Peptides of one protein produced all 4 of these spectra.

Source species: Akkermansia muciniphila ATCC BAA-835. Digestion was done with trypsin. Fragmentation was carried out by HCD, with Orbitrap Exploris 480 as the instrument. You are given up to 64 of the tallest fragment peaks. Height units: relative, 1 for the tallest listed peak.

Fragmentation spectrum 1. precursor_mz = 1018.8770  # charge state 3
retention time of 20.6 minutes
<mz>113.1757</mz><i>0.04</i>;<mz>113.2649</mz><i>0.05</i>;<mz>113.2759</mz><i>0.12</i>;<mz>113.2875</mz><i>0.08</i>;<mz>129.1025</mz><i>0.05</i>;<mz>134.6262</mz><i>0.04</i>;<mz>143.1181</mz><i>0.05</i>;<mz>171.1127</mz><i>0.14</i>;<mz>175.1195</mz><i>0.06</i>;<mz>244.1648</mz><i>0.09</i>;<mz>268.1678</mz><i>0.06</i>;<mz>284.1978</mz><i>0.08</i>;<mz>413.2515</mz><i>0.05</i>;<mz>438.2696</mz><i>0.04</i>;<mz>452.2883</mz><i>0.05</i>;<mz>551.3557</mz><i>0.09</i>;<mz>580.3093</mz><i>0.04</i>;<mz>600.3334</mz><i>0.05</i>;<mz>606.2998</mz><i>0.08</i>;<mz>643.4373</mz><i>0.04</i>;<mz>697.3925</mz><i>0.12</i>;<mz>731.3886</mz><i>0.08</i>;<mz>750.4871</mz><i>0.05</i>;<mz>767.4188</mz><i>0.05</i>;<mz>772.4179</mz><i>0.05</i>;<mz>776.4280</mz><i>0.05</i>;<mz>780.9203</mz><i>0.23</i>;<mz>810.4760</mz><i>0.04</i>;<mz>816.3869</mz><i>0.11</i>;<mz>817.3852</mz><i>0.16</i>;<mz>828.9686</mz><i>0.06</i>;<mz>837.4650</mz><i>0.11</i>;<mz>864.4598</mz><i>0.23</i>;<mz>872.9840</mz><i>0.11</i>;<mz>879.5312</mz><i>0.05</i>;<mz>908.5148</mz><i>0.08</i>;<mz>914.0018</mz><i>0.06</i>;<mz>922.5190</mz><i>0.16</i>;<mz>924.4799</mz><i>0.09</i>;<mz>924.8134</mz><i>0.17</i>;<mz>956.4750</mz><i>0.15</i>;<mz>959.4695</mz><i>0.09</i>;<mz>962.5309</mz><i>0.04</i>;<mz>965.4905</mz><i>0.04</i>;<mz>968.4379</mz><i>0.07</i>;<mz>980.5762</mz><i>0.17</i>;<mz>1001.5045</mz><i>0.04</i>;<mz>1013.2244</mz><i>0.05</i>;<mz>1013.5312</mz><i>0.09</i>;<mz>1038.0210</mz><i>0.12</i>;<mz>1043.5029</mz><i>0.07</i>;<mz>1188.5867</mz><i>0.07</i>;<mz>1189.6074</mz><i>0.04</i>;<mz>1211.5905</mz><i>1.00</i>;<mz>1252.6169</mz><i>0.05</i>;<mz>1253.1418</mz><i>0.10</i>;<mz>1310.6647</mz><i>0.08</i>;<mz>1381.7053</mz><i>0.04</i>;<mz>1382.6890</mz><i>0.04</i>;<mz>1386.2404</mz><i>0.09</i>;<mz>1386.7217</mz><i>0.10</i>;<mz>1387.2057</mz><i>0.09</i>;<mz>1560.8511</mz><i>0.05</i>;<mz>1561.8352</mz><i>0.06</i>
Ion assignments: 1211.5905 (y12), 864.4598 (b17-NH3++), 924.8134 (y27+++ 13C), 980.5762 (b10), 922.5190 (b18++), 956.4750 (y9), 171.1127 (b2), 1038.0210 (y20++), 837.4650 (b16++), 872.9840 (b17++), 244.1648 (y2), 924.4799 (y27+++), 551.3557 (b6), 284.1978 (b3), 606.2998 (y12++), 1310.6647 (y13), 1043.5029 (y10), 1188.5867 (y23++), 268.1678 (internal-PAV), 914.0018 (b18-NH3++), 879.5312 (b9), 143.1181 (a2), 750.4871 (b8), 413.2515 (internal-KNAV), 600.3334 (y5), 129.1025 (y1-H2O), 452.2883 (b5), 1381.7053 (y14), 962.5309 (b19-NH3++), 580.3093 (internal-PPEQK)
Candidate peptides:
- AVLPAVKAETPPEQKNAVPASPSGDVEQPK: 99%

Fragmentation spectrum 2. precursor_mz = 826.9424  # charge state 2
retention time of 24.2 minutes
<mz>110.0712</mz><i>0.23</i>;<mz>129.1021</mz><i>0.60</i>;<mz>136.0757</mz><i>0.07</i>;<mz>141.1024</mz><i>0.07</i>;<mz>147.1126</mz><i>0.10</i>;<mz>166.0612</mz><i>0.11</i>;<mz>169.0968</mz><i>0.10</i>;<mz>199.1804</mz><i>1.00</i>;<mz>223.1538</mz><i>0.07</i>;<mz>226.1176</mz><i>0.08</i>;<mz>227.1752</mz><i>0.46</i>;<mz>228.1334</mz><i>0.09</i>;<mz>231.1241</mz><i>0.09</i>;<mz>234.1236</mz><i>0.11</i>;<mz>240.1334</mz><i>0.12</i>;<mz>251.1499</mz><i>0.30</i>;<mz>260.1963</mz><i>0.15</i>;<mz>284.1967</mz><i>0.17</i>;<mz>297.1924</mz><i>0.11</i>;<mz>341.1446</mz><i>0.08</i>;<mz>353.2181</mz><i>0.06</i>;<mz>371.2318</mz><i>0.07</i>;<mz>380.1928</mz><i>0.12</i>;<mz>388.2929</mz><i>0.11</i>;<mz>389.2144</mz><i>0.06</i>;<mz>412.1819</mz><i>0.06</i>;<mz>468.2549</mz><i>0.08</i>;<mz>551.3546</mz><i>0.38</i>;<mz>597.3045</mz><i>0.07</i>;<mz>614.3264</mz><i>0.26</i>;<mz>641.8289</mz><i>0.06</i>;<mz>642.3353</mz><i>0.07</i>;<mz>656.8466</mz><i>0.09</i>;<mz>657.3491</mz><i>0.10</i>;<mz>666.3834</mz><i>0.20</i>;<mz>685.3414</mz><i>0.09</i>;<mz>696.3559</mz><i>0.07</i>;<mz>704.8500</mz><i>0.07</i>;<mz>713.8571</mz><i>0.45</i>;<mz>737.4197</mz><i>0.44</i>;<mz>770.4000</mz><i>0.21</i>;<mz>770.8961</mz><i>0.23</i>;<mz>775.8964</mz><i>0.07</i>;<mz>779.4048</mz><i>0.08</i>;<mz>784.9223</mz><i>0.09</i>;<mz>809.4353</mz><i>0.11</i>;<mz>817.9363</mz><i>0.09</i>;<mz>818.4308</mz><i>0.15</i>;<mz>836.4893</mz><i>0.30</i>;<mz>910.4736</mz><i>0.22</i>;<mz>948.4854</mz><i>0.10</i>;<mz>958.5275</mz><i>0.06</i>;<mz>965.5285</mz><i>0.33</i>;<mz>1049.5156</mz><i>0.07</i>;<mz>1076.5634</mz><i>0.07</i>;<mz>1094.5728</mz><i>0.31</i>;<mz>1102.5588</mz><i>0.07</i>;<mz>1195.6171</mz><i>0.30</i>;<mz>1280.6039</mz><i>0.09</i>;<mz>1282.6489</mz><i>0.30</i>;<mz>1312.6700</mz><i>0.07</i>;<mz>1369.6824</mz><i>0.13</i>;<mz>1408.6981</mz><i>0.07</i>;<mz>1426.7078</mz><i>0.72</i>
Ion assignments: 199.1804 (a2), 1426.7078 (y13), 129.1021 (y1-H2O), 227.1752 (b2), 713.8571 (y13++), 737.4197 (y6), 551.3546 (y4), 965.5285 (y8), 1094.5728 (y9), 1195.6171 (y10), 1282.6489 (y11), 836.4893 (y7), 770.8961 (y14++ 13C), 770.4000 (y14++), 666.3834 (y5), 284.1967 (b3), 260.1963 (y2), 818.4308 (prec-NH3++), 1369.6824 (y12), 388.2929 (y3), 147.1126 (y1), 817.9363 (prec-H2O++), 685.3414 (y12++), 371.2318 (b4), 136.0757 (immonium Y), 1408.6981 (y13-H2O), 1076.5634 (y9-H2O), 704.8500 (y13-H2O++), 642.3353 (y11++ 13C), 353.2181 (b4-H2O), 641.8289 (y11++)
Candidate peptides:
- LLGSSTEEVADYKLK: 99%

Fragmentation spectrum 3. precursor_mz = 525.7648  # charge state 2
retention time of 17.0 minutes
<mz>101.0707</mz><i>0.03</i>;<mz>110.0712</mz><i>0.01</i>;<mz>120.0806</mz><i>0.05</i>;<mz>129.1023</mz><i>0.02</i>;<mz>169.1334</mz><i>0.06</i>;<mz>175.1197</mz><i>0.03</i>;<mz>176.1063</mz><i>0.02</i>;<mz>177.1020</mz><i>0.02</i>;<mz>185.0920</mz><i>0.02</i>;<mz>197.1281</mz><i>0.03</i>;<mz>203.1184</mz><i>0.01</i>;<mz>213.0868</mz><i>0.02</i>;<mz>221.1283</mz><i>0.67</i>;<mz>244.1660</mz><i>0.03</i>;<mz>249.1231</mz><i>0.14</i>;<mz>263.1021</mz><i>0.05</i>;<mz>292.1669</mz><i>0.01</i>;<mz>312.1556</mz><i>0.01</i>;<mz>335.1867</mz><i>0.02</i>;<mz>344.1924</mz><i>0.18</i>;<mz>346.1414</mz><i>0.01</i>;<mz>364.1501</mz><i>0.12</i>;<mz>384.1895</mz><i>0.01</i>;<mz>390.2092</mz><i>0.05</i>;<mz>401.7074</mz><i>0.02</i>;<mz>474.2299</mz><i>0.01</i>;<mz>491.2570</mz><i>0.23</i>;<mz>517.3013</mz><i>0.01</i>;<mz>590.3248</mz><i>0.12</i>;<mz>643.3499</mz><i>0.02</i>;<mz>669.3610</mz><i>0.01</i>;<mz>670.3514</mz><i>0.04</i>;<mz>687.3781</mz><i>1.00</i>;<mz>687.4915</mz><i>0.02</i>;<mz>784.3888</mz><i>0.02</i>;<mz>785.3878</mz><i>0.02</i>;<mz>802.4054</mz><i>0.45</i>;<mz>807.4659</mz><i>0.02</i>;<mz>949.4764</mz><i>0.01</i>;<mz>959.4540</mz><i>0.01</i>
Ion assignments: 687.3781 (y6), 221.1283 (a2), 802.4054 (y7), 491.2570 (y4), 344.1924 (y6++), 249.1231 (b2), 364.1501 (b3), 590.3248 (y5), 169.1334 (internal-PV-CO), 263.1021 (internal-FD), 120.0806 (immonium F), 390.2092 (y3), 670.3514 (y6-NH3), 197.1281 (internal-PV), 175.1197 (y1), 185.0920 (internal-DP-CO), 213.0868 (internal-DP), 785.3878 (y7-H2O 13C), 784.3888 (y7-H2O), 401.7074 (y7++), 335.1867 (y6-H2O++), 312.1556 (internal-DPV), 949.4764 (y8), 346.1414 (b3-H2O), 474.2299 (y4-NH3), 669.3610 (y6-H2O)
Candidate peptides:
- TFDPVTTNR: 99%

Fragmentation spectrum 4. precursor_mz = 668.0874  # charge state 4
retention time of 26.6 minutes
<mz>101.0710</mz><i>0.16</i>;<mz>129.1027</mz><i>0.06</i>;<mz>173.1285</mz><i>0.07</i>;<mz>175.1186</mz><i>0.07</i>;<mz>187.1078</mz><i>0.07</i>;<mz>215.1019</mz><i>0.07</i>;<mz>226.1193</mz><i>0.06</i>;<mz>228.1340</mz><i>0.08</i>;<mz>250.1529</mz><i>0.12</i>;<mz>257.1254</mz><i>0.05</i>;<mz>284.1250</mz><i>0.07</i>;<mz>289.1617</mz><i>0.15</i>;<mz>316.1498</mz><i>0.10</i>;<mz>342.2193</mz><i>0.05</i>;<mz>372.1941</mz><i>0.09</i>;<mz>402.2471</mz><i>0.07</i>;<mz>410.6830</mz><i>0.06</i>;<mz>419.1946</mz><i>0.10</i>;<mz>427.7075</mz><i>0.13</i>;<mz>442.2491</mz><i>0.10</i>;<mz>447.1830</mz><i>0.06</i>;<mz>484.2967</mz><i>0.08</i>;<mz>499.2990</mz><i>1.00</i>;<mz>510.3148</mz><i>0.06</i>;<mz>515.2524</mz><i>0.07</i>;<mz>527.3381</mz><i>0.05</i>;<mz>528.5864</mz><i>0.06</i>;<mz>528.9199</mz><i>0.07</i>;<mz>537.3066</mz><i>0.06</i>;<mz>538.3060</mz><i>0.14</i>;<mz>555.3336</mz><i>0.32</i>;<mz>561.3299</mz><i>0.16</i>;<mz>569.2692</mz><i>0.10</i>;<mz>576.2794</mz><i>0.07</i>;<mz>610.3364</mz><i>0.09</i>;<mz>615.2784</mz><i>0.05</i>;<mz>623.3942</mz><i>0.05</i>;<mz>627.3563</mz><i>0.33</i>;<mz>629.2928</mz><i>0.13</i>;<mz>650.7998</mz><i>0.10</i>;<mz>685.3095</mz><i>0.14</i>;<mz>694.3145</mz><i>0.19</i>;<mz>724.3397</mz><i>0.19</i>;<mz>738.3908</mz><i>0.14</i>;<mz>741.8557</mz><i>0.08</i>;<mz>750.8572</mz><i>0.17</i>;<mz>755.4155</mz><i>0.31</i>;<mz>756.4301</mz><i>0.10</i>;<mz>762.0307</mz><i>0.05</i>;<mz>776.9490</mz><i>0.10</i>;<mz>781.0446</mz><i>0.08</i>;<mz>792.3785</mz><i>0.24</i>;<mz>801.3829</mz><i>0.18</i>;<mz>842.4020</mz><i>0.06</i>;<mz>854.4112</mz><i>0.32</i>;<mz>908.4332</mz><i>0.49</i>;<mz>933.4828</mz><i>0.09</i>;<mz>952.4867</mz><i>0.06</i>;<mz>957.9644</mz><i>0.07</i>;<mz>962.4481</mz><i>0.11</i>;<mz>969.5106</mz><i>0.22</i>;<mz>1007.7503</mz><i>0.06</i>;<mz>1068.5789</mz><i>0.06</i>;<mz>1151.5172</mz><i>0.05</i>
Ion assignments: 499.2990 (y5), 908.4332 (b16++), 627.3563 (y6), 854.4112 (b7), 755.4155 (y7), 792.3785 (b14-H2O++), 969.5106 (y9), 694.3145 (b12++), 801.3829 (b14++), 750.8572 (b13++), 101.0710 (immonium Q), 289.1617 (y3), 738.3908 (y7-NH3), 685.3095 (b12-H2O++), 427.7075 (b7++), 250.1529 (y5++), 569.2692 (b10++), 650.7998 (b11++), 419.1946 (b7-NH3++), 316.1498 (internal-TVD), 610.3364 (y6-NH3), 741.8557 (b13-H2O++), 228.1340 (internal-VQ), 215.1019 (internal-VD), 957.9644 (b17++), 402.2471 (y4), 515.2524 (b4), 187.1078 (internal-VD-CO), 175.1186 (y1), 284.1250 (internal-PGE), 226.1193 (internal-PQ), 952.4867 (y9-NH3), 842.4020 (b15-NH3++), 1068.5789 (y10), 257.1254 (internal-QQ)
Candidate peptides:
- RKDDNPQPGEYSLTVDVQQPLGGR: 99%

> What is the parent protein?
PDZ domain-containing protein (Amuc_2107, B2UPN8).

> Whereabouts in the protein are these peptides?
AVLPAVKAETPPEQKNAVPASPSGDVEQPK (209-238), RKDDNPQPGEYSLTVDVQQPLGGR (1071-1094), LLGSSTEEVADYKLK (1289-1303), TFDPVTTNR (1418-1426).

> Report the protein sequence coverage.
They cover 5% of the protein, 78 of its 1458 residues.